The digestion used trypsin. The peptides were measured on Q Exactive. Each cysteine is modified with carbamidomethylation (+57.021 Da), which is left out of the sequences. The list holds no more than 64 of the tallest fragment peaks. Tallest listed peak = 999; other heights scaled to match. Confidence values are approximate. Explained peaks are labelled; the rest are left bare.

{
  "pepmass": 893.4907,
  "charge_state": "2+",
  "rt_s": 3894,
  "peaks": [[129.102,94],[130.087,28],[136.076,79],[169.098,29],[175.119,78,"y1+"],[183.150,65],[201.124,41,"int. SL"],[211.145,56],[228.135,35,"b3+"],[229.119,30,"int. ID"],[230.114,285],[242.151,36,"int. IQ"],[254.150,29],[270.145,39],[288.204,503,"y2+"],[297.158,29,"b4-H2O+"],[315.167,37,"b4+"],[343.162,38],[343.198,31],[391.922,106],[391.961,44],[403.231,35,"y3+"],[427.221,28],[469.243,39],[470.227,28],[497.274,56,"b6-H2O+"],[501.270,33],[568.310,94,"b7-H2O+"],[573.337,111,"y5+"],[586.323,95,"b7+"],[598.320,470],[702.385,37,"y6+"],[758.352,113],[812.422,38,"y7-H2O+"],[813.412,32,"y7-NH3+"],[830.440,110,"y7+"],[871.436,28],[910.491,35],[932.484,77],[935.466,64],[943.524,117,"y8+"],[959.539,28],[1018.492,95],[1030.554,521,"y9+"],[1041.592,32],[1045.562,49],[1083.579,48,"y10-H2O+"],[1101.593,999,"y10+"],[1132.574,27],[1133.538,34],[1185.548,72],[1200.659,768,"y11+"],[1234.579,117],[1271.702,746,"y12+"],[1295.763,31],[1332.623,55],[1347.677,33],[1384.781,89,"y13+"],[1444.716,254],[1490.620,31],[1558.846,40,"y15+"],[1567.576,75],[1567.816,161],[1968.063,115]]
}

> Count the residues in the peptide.
18 residues long.

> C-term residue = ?
R (arginine).

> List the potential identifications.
{"AGVSSLAVASIQEGIDLR": "99%"}
Likely interfering peptide: GGVELFCDSESYAILK, charge 2, m/z 894.43; its peaks: 343.162 -> b4+; 910.491 -> y8+; 1185.548 -> y10+; 1332.623 -> y11+